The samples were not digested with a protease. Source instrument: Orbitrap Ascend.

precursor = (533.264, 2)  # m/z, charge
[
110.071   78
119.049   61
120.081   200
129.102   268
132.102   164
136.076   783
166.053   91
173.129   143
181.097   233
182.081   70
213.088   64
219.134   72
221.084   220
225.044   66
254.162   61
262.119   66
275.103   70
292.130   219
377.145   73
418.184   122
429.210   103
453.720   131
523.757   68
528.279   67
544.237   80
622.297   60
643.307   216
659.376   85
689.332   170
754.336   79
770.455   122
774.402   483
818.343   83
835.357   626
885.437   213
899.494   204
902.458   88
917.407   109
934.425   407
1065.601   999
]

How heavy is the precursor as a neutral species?
Multiplying (m/z − 1.00728) by 2 gives a neutral mass of 1064.513 Da.

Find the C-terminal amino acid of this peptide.
It is leucine or isoleucine (L/I).

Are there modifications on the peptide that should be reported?
None to report.

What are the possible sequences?
- YQDNKADVI	99%

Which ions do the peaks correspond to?
132.102 [y1+], 136.076 [Y immonium], 275.103 [b2-NH3+], 292.130 [b2+], 418.184 [b7++], 429.210 [internal-DNKA], 659.376 [y6+], 774.402 [y7+], 818.343 [b7-NH3+], 835.357 [b7+], 885.437 [y8-NH3+], 902.458 [y8+], 917.407 [b8-NH3+], 934.425 [b8+]

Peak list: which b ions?
b2, b7 and b8.